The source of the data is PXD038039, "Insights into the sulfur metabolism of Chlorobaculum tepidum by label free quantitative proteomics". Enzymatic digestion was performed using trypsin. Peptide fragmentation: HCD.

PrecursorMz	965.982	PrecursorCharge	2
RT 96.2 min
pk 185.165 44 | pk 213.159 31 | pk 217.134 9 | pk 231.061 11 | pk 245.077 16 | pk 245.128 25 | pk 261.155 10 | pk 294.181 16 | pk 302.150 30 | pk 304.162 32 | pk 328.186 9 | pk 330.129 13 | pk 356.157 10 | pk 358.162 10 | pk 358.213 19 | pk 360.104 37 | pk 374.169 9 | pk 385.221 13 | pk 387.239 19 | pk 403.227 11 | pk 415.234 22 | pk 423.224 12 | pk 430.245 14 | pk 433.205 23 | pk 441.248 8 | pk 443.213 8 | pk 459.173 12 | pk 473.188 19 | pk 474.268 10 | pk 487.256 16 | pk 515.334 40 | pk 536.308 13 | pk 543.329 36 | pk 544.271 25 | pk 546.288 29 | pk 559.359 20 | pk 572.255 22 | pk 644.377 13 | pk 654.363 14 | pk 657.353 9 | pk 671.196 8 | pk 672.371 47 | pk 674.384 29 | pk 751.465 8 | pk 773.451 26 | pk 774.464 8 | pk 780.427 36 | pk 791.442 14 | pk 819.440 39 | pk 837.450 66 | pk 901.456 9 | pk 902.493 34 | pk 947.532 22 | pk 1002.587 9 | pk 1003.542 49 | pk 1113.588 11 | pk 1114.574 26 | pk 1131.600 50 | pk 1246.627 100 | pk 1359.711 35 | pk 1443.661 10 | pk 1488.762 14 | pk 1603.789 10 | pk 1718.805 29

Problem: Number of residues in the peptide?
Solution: Number of residues: 16.

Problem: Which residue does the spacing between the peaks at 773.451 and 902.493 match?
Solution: Here the gap is 129.042, a match for glutamate (E) with its residue mass of 129.043.

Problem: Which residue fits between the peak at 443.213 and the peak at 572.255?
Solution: The match is glutamate (E): gap 129.042, residue mass 129.043.

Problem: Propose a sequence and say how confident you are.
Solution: IVDDEIDQTEVKLEER
Probability: 99%

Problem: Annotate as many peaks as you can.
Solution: 185.165 is a2, 213.159 is b2, 231.061 is int DD, 245.077 is int DE, 304.162 is y2, 328.186 is b3, 330.129 is int VDD, 358.162 is int DEI, 360.104 is int DDE, 433.205 is y3, 443.213 is b4, 459.173 is int VDDE, 473.188 is int DDEI, 546.288 is y4, 572.255 is b5, 657.353 is y5-NH3, 674.384 is y5, 773.451 is y6, 902.493 is y7, 1003.542 is y8, 1113.588 is y9-H2O, 1114.574 is y9-NH3, 1131.600 is y9, 1246.627 is y10, 1359.711 is y11, 1488.762 is y12, 1603.789 is y13, 1718.805 is y14